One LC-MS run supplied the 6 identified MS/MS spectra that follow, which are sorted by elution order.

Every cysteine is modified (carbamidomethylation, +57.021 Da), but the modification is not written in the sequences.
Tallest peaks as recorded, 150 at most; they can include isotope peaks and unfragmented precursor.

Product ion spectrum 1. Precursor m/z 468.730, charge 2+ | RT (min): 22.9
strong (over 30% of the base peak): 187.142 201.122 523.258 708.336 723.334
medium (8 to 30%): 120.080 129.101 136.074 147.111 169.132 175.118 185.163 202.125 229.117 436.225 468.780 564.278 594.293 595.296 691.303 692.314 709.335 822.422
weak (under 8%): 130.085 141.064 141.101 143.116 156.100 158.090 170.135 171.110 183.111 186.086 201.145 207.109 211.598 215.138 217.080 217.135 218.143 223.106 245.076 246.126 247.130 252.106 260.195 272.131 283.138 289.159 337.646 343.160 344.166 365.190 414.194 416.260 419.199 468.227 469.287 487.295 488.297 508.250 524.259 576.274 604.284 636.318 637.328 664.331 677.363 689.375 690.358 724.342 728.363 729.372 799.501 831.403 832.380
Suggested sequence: DLNASFNR (0.99)
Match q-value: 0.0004
Peak annotations:
  120.080 imm. F
  158.090 y1-NH3
  175.118 y1
  186.086 internal NA
  201.122 a2
  202.125 a2 13C
  229.117 b2
  272.131 y2-NH3
  289.159 y2
  343.160 b3
  344.166 b3 13C
  414.194 b4
  419.199 y3-NH3
  436.225 y3
  523.258 y4
  524.259 y4 13C
  594.293 y5
  595.296 y5 13C
  691.303 y6-NH3
  708.336 y6
  709.335 y6 13C

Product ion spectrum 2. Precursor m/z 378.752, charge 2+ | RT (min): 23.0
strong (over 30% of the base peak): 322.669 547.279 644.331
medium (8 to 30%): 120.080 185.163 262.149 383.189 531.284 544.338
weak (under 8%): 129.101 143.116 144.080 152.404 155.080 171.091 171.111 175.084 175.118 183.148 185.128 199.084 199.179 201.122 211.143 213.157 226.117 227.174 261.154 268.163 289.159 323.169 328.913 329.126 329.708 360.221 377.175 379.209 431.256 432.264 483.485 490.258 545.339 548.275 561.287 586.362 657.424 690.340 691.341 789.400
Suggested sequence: VLLAVNK (0.90)
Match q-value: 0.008
Peak annotations:
  129.101 y1-H2O
  185.163 a2
  213.157 b2
  261.154 y2
  360.221 y3
  431.256 y4
  432.264 y4 13C
  544.338 y5
  545.339 y5 13C
  657.424 y6

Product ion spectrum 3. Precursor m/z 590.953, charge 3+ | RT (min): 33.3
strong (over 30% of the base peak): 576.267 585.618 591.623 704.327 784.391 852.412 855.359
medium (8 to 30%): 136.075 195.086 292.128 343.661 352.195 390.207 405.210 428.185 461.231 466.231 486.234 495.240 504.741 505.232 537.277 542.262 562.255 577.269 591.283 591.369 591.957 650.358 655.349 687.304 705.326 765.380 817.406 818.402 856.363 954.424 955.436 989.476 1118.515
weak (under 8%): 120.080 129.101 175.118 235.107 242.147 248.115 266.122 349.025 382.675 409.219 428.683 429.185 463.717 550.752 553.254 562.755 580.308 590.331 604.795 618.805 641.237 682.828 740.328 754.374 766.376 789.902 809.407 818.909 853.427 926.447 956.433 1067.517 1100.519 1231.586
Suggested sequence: TLHLDCDVLQADGGTR (0.99)
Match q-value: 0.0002
Peak annotations:
  175.118 y1
  343.661 y7-H2O 2+
  352.195 b3
  390.207 y4
  428.185 b7 2+
  428.683 b7 2+ 13C
  505.232 y5
  576.267 y6
  577.269 y6 13C
  580.308 b5
  687.304 y7-NH3
  704.327 y7
  705.326 y7 13C
  740.328 b6
  817.406 y8
  855.359 b7
  856.363 b7 13C
  954.424 b8
  955.436 b8 13C
  956.433 b8 13C2
  1067.517 b9

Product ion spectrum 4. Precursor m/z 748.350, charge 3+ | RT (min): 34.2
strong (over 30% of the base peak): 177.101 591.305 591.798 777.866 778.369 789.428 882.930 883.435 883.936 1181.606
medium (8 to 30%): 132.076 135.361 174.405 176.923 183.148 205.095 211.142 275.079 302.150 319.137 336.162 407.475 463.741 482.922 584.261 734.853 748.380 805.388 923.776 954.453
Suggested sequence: GFNCPISGNDPSAHAEMVAIR (0.90)
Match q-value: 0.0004
Peak annotations:
  177.101 a2
  183.148 internal PI-CO
  205.095 b2
  211.142 internal PI
  275.079 internal NC
  302.150 internal MVA
  319.137 b3
  463.741 y8 2+
  584.261 internal PISGND
  591.305 y11 2+
  777.866 y15 2+
  778.369 y15 2+ 13C
  789.428 y7
  882.930 y17 2+
  883.435 y17 2+ 13C
  883.936 y17 2+ 13C2
  1181.606 y11

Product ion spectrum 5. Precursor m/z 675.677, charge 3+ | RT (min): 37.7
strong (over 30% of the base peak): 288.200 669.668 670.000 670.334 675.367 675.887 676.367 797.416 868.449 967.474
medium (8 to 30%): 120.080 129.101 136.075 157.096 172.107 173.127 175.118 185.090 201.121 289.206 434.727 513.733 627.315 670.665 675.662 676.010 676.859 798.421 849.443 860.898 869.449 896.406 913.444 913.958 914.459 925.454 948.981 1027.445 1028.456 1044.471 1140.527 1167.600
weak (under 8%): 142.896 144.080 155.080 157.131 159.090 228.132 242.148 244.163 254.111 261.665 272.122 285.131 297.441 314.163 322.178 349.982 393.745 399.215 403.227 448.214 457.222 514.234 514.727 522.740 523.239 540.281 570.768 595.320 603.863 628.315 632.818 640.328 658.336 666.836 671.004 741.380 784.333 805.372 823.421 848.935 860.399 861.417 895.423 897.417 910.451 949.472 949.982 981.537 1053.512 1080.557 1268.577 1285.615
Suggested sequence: QAEADRELMLAGISHDLR (0.99)
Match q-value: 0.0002
Peak annotations:
  172.107 a2
  173.127 internal IS-CO
  175.118 y1
  201.121 internal IS
  242.148 internal LAG
  254.111 internal AEA-H2O
  272.122 internal AEA
  288.200 y2
  289.206 y2 13C
  314.163 y5 2+
  399.215 y7 2+
  403.227 y3
  434.727 y8 2+
  448.214 b8-H2O 2+
  457.222 b8 2+
  513.733 b9-H2O 2+
  514.234 b9-H2O 2+ 13C
  522.740 b9 2+
  523.239 b9 2+ 13C
  540.281 y4
  570.768 b10-NH3 2+
  627.315 y5
  628.315 y5 13C
  669.668 precursor-H2O 3+
  670.000 precursor-NH3 3+
  670.334 precursor-NH3 3+ 13C
  670.665 precursor-NH3 3+ 13C2
  671.004 precursor-NH3 3+ 13C3
  797.416 y7
  798.421 y7 13C
  848.935 y15 2+
  849.443 y15 2+ 13C
  860.399 b16-H2O 2+
  860.898 b16-NH3 2+
  868.449 y8
  869.449 y8 13C
  895.423 b8-H2O
  896.406 b8-NH3
  897.417 b8-NH3 13C
  913.444 b8
  948.981 y17 2+
  981.537 y9
  1027.445 b9-NH3
  1028.456 b9-NH3 13C
  1044.471 b9
  1140.527 b10-NH3
  1268.577 b12-NH3
  1285.615 b12

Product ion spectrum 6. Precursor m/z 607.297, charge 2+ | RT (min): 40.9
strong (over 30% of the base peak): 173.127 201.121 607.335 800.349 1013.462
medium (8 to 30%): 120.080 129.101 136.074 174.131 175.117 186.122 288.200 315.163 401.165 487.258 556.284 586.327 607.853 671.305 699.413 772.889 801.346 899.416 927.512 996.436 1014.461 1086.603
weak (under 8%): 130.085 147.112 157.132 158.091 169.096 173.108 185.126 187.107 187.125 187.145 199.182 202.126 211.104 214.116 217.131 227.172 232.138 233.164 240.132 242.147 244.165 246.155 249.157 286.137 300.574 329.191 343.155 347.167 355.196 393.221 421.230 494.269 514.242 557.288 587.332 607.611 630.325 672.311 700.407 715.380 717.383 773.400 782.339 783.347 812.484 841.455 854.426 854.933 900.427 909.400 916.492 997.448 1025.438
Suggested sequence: SINVEDYFAR (0.99)
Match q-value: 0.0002
Peak annotations:
  120.080 imm. F
  136.074 imm. Y
  158.091 y1-NH3
  173.127 a2
  174.131 a2 13C
  175.117 y1
  186.122 internal NV-CO
  187.125 internal NV-CO 13C
  201.121 b2
  202.126 b2 13C
  214.116 internal NV
  246.155 y2
  315.163 b3
  343.155 internal NVE
  393.221 y3
  556.284 y4
  557.288 y4 13C
  671.305 y5
  672.311 y5 13C
  782.339 y6-H2O
  783.347 y6-H2O 13C
  800.349 y6
  801.346 y6 13C
  899.416 y7
  900.427 y7 13C
  996.436 y8-NH3
  997.448 y8-NH3 13C
  1013.462 y8
  1014.461 y8 13C

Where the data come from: Peptides were produced with trypsin as the protease. Acquisition: HCD on Orbitrap Exploris 480.